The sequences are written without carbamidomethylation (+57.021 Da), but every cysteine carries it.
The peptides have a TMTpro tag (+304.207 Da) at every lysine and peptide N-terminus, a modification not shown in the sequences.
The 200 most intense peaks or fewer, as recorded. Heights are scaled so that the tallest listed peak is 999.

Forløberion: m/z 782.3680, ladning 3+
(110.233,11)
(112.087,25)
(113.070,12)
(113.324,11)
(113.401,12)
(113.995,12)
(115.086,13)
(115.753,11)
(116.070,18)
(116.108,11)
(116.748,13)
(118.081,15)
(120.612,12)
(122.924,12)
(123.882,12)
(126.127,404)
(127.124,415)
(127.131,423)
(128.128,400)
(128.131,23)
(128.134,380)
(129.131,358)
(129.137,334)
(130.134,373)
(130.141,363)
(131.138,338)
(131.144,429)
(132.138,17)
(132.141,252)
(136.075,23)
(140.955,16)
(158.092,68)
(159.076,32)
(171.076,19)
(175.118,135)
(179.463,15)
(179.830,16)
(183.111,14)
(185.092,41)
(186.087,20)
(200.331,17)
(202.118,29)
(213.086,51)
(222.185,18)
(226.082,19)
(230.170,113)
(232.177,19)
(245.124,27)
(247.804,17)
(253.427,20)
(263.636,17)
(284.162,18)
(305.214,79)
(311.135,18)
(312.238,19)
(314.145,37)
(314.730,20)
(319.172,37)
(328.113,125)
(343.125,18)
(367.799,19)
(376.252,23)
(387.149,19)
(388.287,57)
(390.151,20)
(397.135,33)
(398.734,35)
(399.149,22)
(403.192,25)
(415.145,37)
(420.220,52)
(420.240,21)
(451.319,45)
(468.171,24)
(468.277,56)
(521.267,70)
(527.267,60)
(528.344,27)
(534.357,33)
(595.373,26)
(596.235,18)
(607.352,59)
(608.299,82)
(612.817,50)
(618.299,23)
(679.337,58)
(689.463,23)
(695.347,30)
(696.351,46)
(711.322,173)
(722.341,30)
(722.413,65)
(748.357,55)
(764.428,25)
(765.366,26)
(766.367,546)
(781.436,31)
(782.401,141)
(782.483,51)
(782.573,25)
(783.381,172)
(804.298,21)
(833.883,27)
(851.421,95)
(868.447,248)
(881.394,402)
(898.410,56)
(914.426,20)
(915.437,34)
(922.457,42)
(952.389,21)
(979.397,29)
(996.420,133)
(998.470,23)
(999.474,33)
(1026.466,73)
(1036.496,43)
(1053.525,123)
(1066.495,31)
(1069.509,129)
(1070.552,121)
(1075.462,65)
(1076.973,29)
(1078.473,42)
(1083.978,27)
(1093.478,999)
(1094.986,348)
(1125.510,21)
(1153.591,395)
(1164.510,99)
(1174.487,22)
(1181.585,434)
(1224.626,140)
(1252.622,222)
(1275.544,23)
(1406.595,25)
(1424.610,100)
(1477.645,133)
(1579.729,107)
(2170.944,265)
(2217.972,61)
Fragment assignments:
175.118	y1
319.172	y3
420.220	y4
521.267	y5
608.299	y6
679.337	y7
766.367	y8
881.394	y9
996.420	y10
1093.478	y11
1164.510	y12
1477.645	y15
468.277	b1
868.447	b4
1053.525	b6
527.267	b6++
1181.585	b7
1252.622	b8
1579.729	b11
833.883	b12++
158.092	y1-NH3
245.124	y2-NH3
403.192	y4-NH3
748.357	y8-H2O
979.397	y10-NH3
1075.462	y11-H2O
1275.544	y13-NH3
607.352	b2-NH3
851.421	b4-NH3
922.457	b5-NH3
1036.496	b6-NH3
618.299	b8-NH3++
1153.591	a7
1224.626	a8
159.076	internal-SA
185.092	internal-PD-CO
186.087	internal-AN
213.086	internal-PD
314.145	internal-ANQ
328.113	internal-PDD
399.149	internal-APDD
415.145	internal-PDDS
112.087	imm. R-NH3
136.075	imm. Y
305.214	tag ion
126.127	tag reporter
127.124	tag reporter
127.131	tag reporter
128.128	tag reporter
128.131	tag reporter
128.134	tag reporter
129.131	tag reporter
129.137	tag reporter
130.134	tag reporter
130.141	tag reporter
131.138	tag reporter
131.144	tag reporter
132.138	tag reporter
132.141	tag reporter
Proposed peptides:
#1 YREDANQAPDDSASTTGSR (99%)
Modified residues: only the fixed ones
Elemental formula: C88[13C]7H150N28[15N]2O39
Precursor error: -1.3 ppm
Explained intensity: 75%
Bonds covered: 14 of 18
Source protein: Zinc finger and BTB domain-containing protein 1 (Zbtb1, Q91VL9)
Taxon: Mus musculus
Measured neutral mass: 2344.082 Da

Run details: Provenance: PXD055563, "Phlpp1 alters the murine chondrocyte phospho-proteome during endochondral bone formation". Derived from Mus musculus. Peptides were produced with trypsin as the protease. The instrument in this experiment was Orbitrap Fusion Lumos.